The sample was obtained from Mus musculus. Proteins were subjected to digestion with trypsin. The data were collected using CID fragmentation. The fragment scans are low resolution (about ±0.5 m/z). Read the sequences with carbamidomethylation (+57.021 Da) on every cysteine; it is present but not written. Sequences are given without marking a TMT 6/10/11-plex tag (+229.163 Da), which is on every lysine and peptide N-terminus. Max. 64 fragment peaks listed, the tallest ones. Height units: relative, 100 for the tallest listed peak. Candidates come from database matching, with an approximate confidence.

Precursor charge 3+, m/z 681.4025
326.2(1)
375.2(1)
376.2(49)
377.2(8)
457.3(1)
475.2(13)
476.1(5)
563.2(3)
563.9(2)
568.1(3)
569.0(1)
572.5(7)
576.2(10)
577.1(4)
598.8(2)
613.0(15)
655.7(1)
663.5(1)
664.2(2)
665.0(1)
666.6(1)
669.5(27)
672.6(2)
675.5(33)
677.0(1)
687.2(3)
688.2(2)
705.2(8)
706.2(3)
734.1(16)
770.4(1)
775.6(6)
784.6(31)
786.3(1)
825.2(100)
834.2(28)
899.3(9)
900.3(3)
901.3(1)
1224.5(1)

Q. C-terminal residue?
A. K, lysine.

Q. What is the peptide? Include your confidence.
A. LQEWLPDLLETVK, confident

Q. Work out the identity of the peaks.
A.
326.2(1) [n/a]
375.2(1) [n/a]
376.2(49) [y1]
377.2(8) [y1 13C]
457.3(1) [n/a]
475.2(13) [y2]
476.1(5) [y2 13C]
563.2(3) [y8-H2O++]
563.9(2) [n/a]
568.1(3) [n/a]
569.0(1) [n/a]
572.5(7) [y8++]
576.2(10) [y3]
577.1(4) [y3 13C]
598.8(2) [n/a]
613.0(15) [b8++]
655.7(1) [n/a]
663.5(1) [n/a]
664.2(2) [n/a]
665.0(1) [n/a]
666.6(1) [n/a]
669.5(27) [b9++]
672.6(2) [n/a]
675.5(33) [p-H2O+++]
677.0(1) [n/a]
687.2(3) [y4-H2O]
688.2(2) [y4-H2O 13C]
705.2(8) [y4]
706.2(3) [y4 13C]
734.1(16) [b10++]
770.4(1) [n/a]
775.6(6) [n/a]
784.6(31) [b11++]
786.3(1) [n/a]
825.2(100) [b12-H2O++]
834.2(28) [b12++]
899.3(9) [b5]
900.3(3) [b5 13C]
901.3(1) [n/a]
1224.5(1) [b8]